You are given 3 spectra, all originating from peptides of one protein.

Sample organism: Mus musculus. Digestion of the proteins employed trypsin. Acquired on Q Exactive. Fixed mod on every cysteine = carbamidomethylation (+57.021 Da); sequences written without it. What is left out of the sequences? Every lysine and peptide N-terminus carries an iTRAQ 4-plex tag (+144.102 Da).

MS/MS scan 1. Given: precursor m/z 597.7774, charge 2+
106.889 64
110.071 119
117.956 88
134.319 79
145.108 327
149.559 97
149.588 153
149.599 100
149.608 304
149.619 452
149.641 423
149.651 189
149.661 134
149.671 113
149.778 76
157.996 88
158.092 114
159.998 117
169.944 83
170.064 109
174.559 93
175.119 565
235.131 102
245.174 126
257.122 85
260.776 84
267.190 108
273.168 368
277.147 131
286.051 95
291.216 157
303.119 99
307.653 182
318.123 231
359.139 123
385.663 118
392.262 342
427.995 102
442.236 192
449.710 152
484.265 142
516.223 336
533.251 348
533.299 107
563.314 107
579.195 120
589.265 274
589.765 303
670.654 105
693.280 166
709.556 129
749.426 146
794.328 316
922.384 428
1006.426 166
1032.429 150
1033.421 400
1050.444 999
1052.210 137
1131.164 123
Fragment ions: 175.12 -> y1, 922.38 -> y7, 273.17 -> b1, 533.25 -> y4, 516.22 -> y4-NH3, 145.11 -> intact tag, 794.33 -> y6, 589.77 -> prec-NH3++ isotope, 589.27 -> prec-NH3++, 318.12 -> y2-NH3, 693.28 -> y5, 484.27 -> b3-H2O, 245.17 -> a1, 359.14 -> int TCP, 158.09 -> y1-NH3
Possible peptides:
1) QQTCPTCR (firm, 99%)

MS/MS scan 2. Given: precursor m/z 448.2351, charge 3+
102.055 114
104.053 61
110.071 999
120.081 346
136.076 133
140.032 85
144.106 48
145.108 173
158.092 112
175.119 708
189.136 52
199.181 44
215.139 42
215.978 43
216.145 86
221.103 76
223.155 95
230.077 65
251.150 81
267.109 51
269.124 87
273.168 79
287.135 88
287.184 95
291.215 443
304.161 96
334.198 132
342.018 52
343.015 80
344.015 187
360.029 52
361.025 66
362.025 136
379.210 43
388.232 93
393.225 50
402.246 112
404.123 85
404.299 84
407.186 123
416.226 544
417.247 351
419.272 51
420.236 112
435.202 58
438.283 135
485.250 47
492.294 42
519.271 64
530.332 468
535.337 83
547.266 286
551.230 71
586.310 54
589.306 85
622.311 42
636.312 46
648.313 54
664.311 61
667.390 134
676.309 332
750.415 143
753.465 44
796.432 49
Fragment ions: 110.07 -> imm(H), 175.12 -> y1, 416.23 -> b3, 530.33 -> y4, 417.25 -> y3, 676.31 -> b5, 547.27 -> b4, 145.11 -> intact tag, 667.39 -> y5, 334.20 -> y5++, 407.19 -> b6++, 102.06 -> imm(E), 158.09 -> y1-NH3, 304.16 -> y2, 223.16 -> int HL-CO, 287.18 -> b2, 388.23 -> a3, 287.14 -> y2-NH3, 216.15 -> b1, 251.15 -> int HL, 519.27 -> a4, 104.05 -> imm(M), 648.31 -> a5, 267.11 -> int EH, 796.43 -> y6
Possible peptides:
1) AAEMEHLLER (firm, 99%)

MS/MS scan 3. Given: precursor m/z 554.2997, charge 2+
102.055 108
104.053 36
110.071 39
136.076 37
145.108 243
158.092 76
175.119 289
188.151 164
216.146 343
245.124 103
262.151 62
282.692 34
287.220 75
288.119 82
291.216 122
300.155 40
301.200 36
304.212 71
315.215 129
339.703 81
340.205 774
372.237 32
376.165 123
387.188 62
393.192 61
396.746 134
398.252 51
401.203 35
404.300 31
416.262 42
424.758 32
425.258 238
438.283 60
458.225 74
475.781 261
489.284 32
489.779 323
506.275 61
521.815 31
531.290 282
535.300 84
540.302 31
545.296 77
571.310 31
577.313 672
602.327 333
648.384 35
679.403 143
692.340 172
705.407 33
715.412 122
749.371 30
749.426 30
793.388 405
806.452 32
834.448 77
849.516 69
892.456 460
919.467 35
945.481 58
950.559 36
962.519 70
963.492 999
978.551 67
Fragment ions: 577.31 -> y5, 892.46 -> y8, 793.39 -> y7, 216.15 -> b1, 602.33 -> b5, 175.12 -> y1, 531.29 -> b4, 145.11 -> intact tag, 692.34 -> y6, 188.15 -> a1, 315.22 -> b2, 376.17 -> y3-NH3, 715.41 -> b6, 245.12 -> y2-NH3, 288.12 -> int TDA, 545.30 -> prec-H2O++, 158.09 -> y1-NH3, 287.22 -> a2, 262.15 -> y2, 387.19 -> int VTDA, 393.19 -> y3, 506.28 -> y4, 398.25 -> b3-H2O, 416.26 -> b3, 300.16 -> int DAI, 104.05 -> imm(M), 401.20 -> int TDAI
Possible peptides:
1) AVTDAIMSR (firm, 99%)

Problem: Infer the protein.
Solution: E3 ubiquitin-protein ligase synoviolin (Syvn1, Q9DBY1).

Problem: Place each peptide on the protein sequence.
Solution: AAEMEHLLER (71-80), AVTDAIMSR (258-266), QQTCPTCR (323-330).

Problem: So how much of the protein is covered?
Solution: 27 of 612 residues (4%).